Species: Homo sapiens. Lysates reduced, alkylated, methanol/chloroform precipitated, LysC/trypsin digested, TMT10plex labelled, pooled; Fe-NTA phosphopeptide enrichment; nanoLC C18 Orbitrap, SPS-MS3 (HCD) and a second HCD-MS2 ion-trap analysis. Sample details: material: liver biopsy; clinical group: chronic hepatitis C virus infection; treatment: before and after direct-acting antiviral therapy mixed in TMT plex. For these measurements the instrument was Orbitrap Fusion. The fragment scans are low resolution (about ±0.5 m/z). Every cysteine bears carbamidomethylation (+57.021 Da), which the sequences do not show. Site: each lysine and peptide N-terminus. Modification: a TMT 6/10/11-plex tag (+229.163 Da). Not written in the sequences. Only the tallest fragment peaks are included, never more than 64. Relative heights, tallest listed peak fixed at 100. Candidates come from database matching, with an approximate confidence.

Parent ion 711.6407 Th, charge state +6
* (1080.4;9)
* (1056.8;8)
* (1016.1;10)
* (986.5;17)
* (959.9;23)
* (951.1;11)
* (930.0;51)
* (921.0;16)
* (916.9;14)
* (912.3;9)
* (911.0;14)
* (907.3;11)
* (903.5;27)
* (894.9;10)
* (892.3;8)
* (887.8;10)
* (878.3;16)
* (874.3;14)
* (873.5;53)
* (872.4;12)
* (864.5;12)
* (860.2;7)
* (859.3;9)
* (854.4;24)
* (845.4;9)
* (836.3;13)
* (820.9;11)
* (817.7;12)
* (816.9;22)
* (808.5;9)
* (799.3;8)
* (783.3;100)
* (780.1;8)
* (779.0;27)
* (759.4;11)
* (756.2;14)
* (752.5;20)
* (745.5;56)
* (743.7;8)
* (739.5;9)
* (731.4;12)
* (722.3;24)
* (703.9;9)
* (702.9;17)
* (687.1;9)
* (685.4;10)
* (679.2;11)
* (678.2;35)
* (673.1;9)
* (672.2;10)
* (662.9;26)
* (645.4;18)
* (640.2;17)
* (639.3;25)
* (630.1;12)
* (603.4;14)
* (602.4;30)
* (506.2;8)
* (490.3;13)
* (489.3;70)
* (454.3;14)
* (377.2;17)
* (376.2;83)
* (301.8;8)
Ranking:
#1 M[+15.9949]ESEGGADDS[+79.9663]AEEGDLLDDDDNEDRGDDQLELIK [90%]
#2 M[+15.9949]ES[+79.9663]EGGADDSAEEGDLLDDDDNEDRGDDQLELIK [5%]
Modifications: oxidation on M1 and phosphorylation on S10
Elemental formula: C162[13C]8H269N42[15N]2O79PS
Backbone bonds with an ion: 10 of 33
Residues the ladder does not order: M1-E2, S3-E4, D8-L16, D18-L30
Fragment assignments under the best match: 783.3 -> y18³⁺, 376.2 -> y1, 489.3 -> y2, 745.5 -> y17³⁺, 602.4 -> y3, 722.3 -> b4, 603.4 -> y3 iso1, 836.3 -> b6, 490.3 -> y2 iso1, 731.4 -> y4, 907.3 -> b7, 506.2 -> b2, 301.8 -> y3²⁺